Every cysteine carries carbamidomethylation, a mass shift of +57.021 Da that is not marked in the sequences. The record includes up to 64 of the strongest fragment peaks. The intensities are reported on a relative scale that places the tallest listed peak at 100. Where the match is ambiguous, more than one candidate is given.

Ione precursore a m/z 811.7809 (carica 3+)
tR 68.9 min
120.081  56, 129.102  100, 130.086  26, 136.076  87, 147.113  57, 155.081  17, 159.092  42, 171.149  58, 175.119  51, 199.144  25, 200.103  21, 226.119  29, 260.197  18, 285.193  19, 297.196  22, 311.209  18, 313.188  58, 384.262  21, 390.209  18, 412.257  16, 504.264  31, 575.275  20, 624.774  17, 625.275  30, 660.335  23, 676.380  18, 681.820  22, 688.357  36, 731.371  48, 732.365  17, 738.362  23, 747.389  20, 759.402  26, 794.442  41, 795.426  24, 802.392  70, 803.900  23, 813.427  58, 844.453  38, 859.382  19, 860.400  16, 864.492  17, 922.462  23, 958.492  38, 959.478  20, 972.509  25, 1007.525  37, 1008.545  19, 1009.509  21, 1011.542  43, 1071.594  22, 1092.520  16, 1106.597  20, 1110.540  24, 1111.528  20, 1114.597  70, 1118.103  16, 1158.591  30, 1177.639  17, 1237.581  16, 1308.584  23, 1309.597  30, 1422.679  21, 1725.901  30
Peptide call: VVGGVPAKPTQIQWQIALEENR - 90%
Mods: none
Molecular formula: C109H177N31O32
Calculated monoisotopic mass: 2432.3176 Da
Precursor error: +1.3 ppm
Matched intensity: 28%
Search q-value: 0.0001
Precursor neutral mass: 2432.321 Da
Order taken from the database: P6-K8, P9-Q13, L18-N21
Explained peaks:
* 175.119 = y1
* 660.335 = y5
* 731.371 = y6
* 844.453 = y7
* 972.509 = y8
* 1158.591 = y9
* 1725.901 = y14
* 1011.542 = y17(2+)
* 1118.103 = y20(2+)
* 199.144 = b2
* 313.188 = b4
* 412.257 = b5
* 171.149 = a2
* 285.193 = a4
* 384.262 = a5
* 159.092 = W immonium

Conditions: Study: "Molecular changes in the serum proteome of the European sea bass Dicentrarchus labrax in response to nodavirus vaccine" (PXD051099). Sample: Dicentrarchus labrax. Conditions of this sample: material: blood serum. The enzyme used for digestion was trypsin. The instrument in this experiment was Orbitrap Exploris 480.